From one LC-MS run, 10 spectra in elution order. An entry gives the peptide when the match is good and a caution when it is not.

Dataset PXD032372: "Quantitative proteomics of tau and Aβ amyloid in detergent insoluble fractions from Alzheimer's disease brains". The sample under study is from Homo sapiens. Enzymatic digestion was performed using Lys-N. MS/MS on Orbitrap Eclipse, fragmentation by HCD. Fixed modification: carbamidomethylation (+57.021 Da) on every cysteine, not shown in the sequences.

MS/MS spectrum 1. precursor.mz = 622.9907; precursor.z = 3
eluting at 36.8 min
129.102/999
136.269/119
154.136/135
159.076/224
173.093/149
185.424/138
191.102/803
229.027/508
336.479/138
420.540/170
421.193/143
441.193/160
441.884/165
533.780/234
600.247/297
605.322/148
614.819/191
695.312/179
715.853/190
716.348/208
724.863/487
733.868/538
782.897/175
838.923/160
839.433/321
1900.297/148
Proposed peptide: KKSHSSPSLNPDTSPITA
Match probability: 90%
Explained intensity: 52%
Protein match: PH and SEC7 domain-containing protein 3 (PSD3, Q9NYI0)
Location: 1007-1024
Species: Homo sapiens
Interpreted peaks: 191.102 y2+ | 129.102 b2++ | 839.433 b8+ | 533.780 b10++ | 733.868 b14++ | 838.923 b16++ | 173.093 y2-H2O+ | 724.863 b14-H2O++

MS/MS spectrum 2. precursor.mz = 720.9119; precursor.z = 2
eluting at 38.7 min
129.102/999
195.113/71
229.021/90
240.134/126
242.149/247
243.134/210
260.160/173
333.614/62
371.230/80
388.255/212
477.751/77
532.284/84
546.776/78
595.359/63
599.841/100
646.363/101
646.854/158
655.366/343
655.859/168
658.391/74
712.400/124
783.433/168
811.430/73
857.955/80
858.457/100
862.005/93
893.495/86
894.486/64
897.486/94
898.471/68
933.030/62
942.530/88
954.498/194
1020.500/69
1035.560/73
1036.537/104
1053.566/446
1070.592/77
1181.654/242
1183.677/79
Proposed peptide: KEIQNAVNGVKQI
Match probability: 99%
Explained intensity: 59%
Protein match: Clusterin (CLU, P10909)
Location: 44-56
Species: Homo sapiens
Interpreted peaks: 260.160 y2+ | 388.255 y3+ | 658.391 y6+ | 942.530 y9+ | 1070.592 y10+ | 1183.677 y11+ | 371.230 b3+ | 783.433 b7+ | 897.486 b8+ | 954.498 b9+ | 477.751 b9++ | 1053.566 b10+ | 1181.654 b11+ | 655.366 b12++ | 242.149 y2-H2O+ | 243.134 y2-NH3+ | 240.134 b2-H2O+ | 1035.560 b10-H2O+ | 1036.537 b10-NH3+ | 646.363 b12-H2O++ | 646.854 b12-NH3++ | 712.400 precursor-NH3++

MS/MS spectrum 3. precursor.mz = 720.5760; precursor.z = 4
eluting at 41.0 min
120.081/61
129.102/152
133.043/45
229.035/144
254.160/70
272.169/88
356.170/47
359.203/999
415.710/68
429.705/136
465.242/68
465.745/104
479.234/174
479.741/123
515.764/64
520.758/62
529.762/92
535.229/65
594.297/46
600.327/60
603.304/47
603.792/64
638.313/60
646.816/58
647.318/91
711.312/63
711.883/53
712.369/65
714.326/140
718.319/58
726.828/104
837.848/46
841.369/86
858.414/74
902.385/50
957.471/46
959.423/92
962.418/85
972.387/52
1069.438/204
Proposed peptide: KRCHEFVTFSCPGADKGPDTDDPRS
Match probability: 90%
Explained intensity: 64%
Protein match: Protein kinase C alpha type (PRKCA, P17252)
Location: 76-100
Species: Homo sapiens
Interpreted peaks: 359.203 y3+ | 902.385 y8+ | 959.423 y9+ | 714.326 y14++ | 837.848 y16++ | 356.170 b5++ | 858.414 b6+ | 429.705 b6++ | 957.471 b7+ | 479.234 b7++ | 529.762 b8++ | 603.304 b9++ | 646.816 b10++ | 726.828 b11++ | 841.369 b6-NH3+ | 520.758 b8-H2O++ | 594.297 b9-H2O++ | 638.313 b10-NH3++ | 718.319 b11-NH3++ | 254.160 int. PR | 120.081 immonium F | 133.043 immonium C(cam) | 647.318 b10++ isotope

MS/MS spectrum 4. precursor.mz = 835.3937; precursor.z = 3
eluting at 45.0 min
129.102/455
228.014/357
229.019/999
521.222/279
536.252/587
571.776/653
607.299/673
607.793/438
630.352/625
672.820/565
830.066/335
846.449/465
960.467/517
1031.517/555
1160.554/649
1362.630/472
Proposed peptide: KEEREAEAQAAMEANSEGSLTRP
Match probability: 90%
Explained intensity: 61%
Protein match: Complexin-1 (CPLX1, O14810)
Location: 75-97
Species: Homo sapiens
Interpreted peaks: 630.352 y6+ | 960.467 y9+ | 1031.517 y10+ | 1160.554 y11+ | 1362.630 y13+ | 536.252 b9++ | 571.776 b10++ | 607.299 b11++ | 672.820 b12++

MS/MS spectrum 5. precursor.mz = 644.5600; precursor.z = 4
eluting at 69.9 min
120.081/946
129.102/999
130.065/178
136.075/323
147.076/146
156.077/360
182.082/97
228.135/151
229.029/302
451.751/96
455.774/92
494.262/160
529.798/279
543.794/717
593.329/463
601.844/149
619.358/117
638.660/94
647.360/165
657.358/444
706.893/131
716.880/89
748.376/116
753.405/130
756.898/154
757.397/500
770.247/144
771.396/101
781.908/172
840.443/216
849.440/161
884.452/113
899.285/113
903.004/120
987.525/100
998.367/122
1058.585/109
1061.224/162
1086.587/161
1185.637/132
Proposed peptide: KARQYPWGVVQVENENHCDFV
Match probability: 90%
Explained intensity: 43%
Interpreted peaks: 647.360 b5+ | 987.525 b8+ | 494.262 b8++ | 1086.587 b9+ | 543.794 b9++ | 593.329 b10++ | 657.358 b11++ | 706.893 b12++ | 884.452 b15-NH3++ | 1058.585 a9+ | 228.135 int. VQ | 120.081 immonium F | 136.075 immonium Y

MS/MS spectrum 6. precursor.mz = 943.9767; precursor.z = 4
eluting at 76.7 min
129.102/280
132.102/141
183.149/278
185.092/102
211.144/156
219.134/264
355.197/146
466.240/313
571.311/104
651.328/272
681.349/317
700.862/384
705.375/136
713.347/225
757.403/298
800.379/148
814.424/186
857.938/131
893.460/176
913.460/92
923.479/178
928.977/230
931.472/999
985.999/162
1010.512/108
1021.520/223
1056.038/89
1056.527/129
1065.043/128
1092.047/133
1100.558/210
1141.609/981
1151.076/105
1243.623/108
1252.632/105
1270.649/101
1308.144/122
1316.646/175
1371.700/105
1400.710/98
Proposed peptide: KVGGTKPAGGDFGEVLNSAANASATTTEPLPEKTQESL
Match probability: 99%
Explained intensity: 84%
Protein match: Tumor protein D52 (TPD52, P55327)
Location: 187-224
Species: Homo sapiens
Interpreted peaks: 132.102 y1+ | 219.134 y2+ | 705.375 y6+ | 931.472 y8+ | 466.240 y8++ | 1141.609 y10+ | 571.311 y10++ | 1270.649 y11+ | 1371.700 y12+ | 651.328 b14++ | 1400.710 b15+ | 700.862 b15++ | 757.403 b16++ | 814.424 b17++ | 857.938 b18++ | 893.460 b19++ | 928.977 b20++ | 985.999 b21++ | 1021.520 b22++ | 681.349 b22+++ | 1065.043 b23++ | 1100.558 b24++ | 1151.076 b25++ | 1316.646 b28++ | 913.460 y8-H2O+ | 1252.632 y11-H2O+ | 211.144 b2-NH3+ | 1056.527 b23-NH3++ | 1092.047 b24-NH3++ | 355.197 int. PEK | 713.347 int. PEKTQE

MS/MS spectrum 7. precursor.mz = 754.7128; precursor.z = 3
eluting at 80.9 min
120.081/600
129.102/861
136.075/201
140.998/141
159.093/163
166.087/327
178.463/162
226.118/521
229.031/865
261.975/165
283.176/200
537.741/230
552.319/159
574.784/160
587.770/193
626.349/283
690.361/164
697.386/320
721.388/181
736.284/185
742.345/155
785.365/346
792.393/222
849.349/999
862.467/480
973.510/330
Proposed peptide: KM[+15.9949]ADCGGLPQVVQPGKLTEAF
Match probability: 90%
Explained intensity: 36%
Protein match: Protein NDRG3 (NDRG3, Q9UGV2)
Location: 286-306
Species: Homo sapiens
Interpreted peaks: 166.087 y1+ | 862.467 y8+ | 736.284 b7+ | 537.741 b10++ | 973.510 y9-NH3+ | 283.176 b3-CH4SO+ | 785.365 b8-CH4SO+ | 552.319 int. PQVVQ | 626.349 int. PGKLTE | 120.081 immonium F

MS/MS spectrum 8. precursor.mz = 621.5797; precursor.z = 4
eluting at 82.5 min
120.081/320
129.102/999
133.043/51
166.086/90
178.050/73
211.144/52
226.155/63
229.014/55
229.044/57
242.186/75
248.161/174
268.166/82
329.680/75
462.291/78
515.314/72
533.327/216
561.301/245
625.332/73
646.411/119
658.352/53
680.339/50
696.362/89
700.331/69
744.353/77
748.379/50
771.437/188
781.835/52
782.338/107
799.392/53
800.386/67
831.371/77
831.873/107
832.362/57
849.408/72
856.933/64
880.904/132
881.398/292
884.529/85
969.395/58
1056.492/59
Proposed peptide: KTSPFPILLSFENHVDSPKQQA
Match probability: 60%
Interpreted peaks: 700.331 y12++ | 800.386 y14++ | 856.933 y15++ | 561.301 b5+ | 658.352 b6+ | 329.680 b6++ | 771.437 b7+ | 884.529 b8+ | 120.081 immonium F

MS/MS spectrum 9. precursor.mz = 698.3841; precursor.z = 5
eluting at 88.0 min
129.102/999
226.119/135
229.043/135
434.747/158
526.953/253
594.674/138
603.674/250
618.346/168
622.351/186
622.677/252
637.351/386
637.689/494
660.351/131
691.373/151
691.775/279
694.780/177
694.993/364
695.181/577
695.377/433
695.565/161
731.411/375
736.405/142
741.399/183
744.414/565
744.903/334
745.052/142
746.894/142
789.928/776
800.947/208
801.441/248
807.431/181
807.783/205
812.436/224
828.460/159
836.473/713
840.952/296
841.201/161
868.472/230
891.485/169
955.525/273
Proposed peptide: KNSPLVSRLTLYDIAHTPGVAADLSHIETKAAV
Match probability: 90%
Explained intensity: 46%
Protein match: Malate dehydrogenase, mitochondrial (MDH2, P40926)
Location: 45-77
Species: Homo sapiens
Interpreted peaks: 618.346 y6+ | 868.472 y8+ | 434.747 y8++ | 955.525 y9+ | 741.399 y15++ | 789.928 y16++ | 526.953 y16+++ | 744.414 b13++ | 800.947 b14++ | 836.473 b15++ | 603.674 b16+++ | 637.351 b17+++ | 807.431 b23+++ | 226.119 b2-NH3+ | 622.351 b6-NH3+ | 694.780 precursor-H2O^5 | 637.689 b17+++ isotope

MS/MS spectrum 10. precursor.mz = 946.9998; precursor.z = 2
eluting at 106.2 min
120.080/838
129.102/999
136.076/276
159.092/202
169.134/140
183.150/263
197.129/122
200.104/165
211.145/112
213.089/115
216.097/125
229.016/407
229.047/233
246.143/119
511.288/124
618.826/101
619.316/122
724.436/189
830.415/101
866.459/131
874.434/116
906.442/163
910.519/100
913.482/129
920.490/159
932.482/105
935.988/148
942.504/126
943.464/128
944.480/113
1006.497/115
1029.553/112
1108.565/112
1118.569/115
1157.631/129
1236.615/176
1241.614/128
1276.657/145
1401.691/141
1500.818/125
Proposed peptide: KATLNPVWNETFVFNL
Match probability: 90%
Explained intensity: 28%
Protein match: Protein kinase C gamma type (PRKCG, P05129)
Location: 216-231
Species: Homo sapiens
Interpreted peaks: 246.143 y2+ | 724.436 b7+ | 910.519 b8+ | 1401.691 b12+ | 511.288 b5-NH3+ | 1236.615 b11-H2O+ | 618.826 b11-H2O++ | 619.316 b11-NH3++ | 120.080 immonium F | 159.092 immonium W